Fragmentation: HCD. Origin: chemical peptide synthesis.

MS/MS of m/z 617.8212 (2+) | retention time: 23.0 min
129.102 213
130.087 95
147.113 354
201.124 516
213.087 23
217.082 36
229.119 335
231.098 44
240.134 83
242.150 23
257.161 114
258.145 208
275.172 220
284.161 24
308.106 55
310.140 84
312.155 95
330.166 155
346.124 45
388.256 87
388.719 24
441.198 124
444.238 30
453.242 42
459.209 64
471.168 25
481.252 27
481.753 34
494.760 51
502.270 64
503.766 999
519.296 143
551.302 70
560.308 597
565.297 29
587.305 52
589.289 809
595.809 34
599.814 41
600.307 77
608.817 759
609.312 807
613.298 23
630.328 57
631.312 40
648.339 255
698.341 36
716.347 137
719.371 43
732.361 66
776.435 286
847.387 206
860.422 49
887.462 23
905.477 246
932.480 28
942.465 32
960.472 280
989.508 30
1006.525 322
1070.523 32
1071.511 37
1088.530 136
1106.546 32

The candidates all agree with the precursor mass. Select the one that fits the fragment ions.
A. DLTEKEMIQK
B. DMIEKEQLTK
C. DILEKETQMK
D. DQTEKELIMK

Pick A, DLTEKEMIQK.

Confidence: 99%
Interpreted peaks: y1-H2O (129.102), y1-NH3 (130.087), y1 (147.113), a2 (201.124), internal TE-H2O (213.087), b2 (229.119), internal TE (231.098), internal IQ (242.150), y2-H2O (257.161), y2-NH3 (258.145), y2 (275.172), b3-H2O (312.155), b3 (330.166), y3 (388.256), y6^2+ (388.719), b4-H2O (441.198), y7-H2O^2+ (444.238), y7^2+ (453.242), b4 (459.209), y8-H2O^2+ (494.760), y4-NH3 (502.270), y8^2+ (503.766), y4 (519.296), y9-H2O^2+ (551.302), y9^2+ (560.308), b5 (587.305), precursor-H2O^2+ (608.817), precursor-NH3^2+ (609.312), y5-H2O (630.328), y5-NH3 (631.312), y5 (648.339), b6-H2O (698.341), b6 (716.347), y6 (776.435), b7 (847.387), y7-H2O (887.462), y7 (905.477), a8 (932.480), b8-H2O (942.465), b8 (960.472), y8 (1006.525), b9-H2O (1070.523), b9-NH3 (1071.511), b9 (1088.530)